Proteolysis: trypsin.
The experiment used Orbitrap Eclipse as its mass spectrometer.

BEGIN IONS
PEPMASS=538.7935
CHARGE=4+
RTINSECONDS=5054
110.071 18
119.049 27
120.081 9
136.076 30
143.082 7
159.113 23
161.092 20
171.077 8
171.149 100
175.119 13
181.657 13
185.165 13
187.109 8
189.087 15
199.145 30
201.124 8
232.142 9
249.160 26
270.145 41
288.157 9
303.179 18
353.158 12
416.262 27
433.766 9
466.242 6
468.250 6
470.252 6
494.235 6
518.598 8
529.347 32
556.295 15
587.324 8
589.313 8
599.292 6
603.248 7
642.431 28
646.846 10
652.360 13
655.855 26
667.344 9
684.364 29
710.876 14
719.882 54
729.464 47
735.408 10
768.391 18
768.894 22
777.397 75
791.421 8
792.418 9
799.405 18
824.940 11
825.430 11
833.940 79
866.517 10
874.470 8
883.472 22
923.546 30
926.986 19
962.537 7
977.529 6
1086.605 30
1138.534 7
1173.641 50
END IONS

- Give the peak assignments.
  175.119 = y(1) +R; 232.142 = y(2) +G; 303.179 = y(3) +A; 416.262 = y(4) +L; 529.347 = y(5) +L; 642.431 = y(6) +L; 729.464 = y(7) +S; 866.517 = y(8) +H; 433.766 = y(8)^2; 923.546 = y(9) +G; 1086.605 = y(10) +Y; 1173.641 = y(11) +S; 587.324 = y(11)^2; 655.855 = y(12)^2 +H; 684.364 = y(13)^2 +G; 719.882 = y(14)^2 +A; 777.397 = y(15)^2 +D; 518.598 = y(15)^3; 833.940 = y(16)^2 +I; 556.295 = y(16)^3; 883.472 = y(17)^2 +V; 589.313 = y(17)^3; 926.986 = y(18)^2 +S; 199.145 = b(2) +VV; 646.846 = y(12)-18^2; 710.876 = y(14)-18^2; 768.391 = y(15)-18^2; 824.940 = y(16)-18^2; 825.430 = y(16)-17^2; 874.470 = y(17)-18^2; 171.149 = a(2); 159.113 = internal SV-28; 161.092 = internal TS-28; 171.077 = internal TS-18; 187.109 = internal SV; 189.087 = internal TS; 201.124 = internal VT; 270.145 = internal VTS-18; 288.157 = internal VTS; 353.158 = internal AGHS; 110.071 = immonium H; 136.076 = immonium Y; 768.894 = y(15)-18^2 M+1

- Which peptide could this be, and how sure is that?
  VVTSVIDAGHSYGHSLLLAGR [near certain]

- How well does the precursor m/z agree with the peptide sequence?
  The theoretical value, m/z 538.7932, yields a relative error of +0.6 ppm.

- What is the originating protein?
  Arginine--tRNA ligase (argS, P9WFW5), residues 101 to 121.

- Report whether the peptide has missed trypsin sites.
  None present.